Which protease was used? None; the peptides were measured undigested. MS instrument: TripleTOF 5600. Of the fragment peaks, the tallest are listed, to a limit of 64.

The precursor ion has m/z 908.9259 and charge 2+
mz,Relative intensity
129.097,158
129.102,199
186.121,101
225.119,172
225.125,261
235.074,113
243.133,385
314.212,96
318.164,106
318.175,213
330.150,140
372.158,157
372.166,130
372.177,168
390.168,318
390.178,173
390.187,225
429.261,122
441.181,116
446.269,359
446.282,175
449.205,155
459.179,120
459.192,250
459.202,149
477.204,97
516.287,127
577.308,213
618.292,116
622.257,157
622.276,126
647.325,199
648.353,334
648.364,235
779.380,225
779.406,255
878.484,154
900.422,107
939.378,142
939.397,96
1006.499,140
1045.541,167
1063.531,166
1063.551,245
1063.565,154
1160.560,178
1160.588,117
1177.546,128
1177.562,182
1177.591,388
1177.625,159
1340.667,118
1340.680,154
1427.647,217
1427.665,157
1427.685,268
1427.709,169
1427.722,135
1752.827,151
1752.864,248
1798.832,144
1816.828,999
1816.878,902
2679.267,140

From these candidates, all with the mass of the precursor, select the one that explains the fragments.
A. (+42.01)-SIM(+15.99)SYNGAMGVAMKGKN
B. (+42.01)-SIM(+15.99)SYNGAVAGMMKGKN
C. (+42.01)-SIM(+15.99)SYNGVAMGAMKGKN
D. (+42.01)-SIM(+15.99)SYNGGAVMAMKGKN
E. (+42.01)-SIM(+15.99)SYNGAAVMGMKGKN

D fits best.

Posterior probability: 99%
Peak assignments: y3 318.18, y4 446.27, y5 577.31, y6 648.35, y7 779.38, y10 1006.50, y11 1063.53, y12 1177.59, y13 1340.67, y14 1427.69, b2 243.13, b3 390.17, b4 477.20, b9 939.40, y12-17 1160.56, b2-18 225.13, b3-18 372.16, b4-18 459.19, b5-18 622.26, a4 449.21, parent-17^2 900.42, parent 1816.83